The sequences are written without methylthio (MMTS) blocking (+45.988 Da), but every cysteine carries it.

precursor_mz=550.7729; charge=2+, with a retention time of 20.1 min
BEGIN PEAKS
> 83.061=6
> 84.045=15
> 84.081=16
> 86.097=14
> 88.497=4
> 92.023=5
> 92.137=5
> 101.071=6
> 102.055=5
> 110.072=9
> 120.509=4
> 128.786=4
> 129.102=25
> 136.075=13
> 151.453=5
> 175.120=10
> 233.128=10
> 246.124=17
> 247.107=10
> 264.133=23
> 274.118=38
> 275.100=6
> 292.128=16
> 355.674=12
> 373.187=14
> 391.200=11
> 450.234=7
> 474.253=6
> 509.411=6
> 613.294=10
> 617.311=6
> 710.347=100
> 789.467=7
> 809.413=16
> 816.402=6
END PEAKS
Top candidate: QYVPYSSTR (confidence 99%)
Modifications: none; Error: +1.3 ppm; Share of listed intensity explained: 64%; Cleavages seen: 5 of 8; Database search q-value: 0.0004; Measured neutral mass: 1099.531 Da; Residues whose order the peaks leave open: Q1-Y2, S6-T8
Matched peaks:
immonium Q-NH3: 84.045
a1: 101.071
immonium Y: 136.075
y1: 175.120
a2: 264.133
b2-H2O: 274.118
b2-NH3: 275.100
b2: 292.128
y6++: 355.674
b3-H2O: 373.187
b3: 391.200
y4: 450.234
y5: 613.294
y6: 710.347
y7: 809.413

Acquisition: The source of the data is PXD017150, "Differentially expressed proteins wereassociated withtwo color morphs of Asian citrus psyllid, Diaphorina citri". Sample organism: Diaphorina citri. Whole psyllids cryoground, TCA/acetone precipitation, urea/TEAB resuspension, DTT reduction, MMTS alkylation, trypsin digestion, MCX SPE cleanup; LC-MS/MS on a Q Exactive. The digestion used trypsin. Recorded on Q Exactive.